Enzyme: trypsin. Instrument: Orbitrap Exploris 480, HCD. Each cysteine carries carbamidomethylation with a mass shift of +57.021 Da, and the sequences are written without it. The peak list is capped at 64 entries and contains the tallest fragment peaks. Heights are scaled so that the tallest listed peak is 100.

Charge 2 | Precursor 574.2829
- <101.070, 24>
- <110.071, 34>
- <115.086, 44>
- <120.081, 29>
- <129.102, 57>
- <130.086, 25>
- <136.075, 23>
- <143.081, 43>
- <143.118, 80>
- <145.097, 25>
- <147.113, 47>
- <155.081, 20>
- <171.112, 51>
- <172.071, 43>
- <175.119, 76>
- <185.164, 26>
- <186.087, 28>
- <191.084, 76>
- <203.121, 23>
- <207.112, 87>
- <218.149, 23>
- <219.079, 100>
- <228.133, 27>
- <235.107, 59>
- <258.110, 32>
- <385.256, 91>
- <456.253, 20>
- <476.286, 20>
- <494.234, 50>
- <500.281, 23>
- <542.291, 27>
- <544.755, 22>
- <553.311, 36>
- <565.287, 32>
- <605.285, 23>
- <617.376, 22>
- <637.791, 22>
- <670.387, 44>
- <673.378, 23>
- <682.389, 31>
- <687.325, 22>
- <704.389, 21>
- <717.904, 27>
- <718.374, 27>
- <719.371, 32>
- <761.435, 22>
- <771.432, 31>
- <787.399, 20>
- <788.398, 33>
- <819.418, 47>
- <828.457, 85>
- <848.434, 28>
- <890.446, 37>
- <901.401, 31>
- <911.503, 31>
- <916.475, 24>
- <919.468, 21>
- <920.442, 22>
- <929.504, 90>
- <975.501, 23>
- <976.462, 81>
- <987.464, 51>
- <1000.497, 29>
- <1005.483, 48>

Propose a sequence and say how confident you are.
AADADDLLTSR (near certain)

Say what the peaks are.
175.119: y1 | 987.464: y9-H2O | 494.234: y9-H2O++ | 1005.483: y9 | 819.418: y7 | 115.086: a2 | 143.081: b2 | 890.446: y8 | 565.287: parent-H2O++ | 258.110: b3 | 704.389: y6 | 476.286: y4

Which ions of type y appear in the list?
y1, y4, y6, y7, y8 and y9.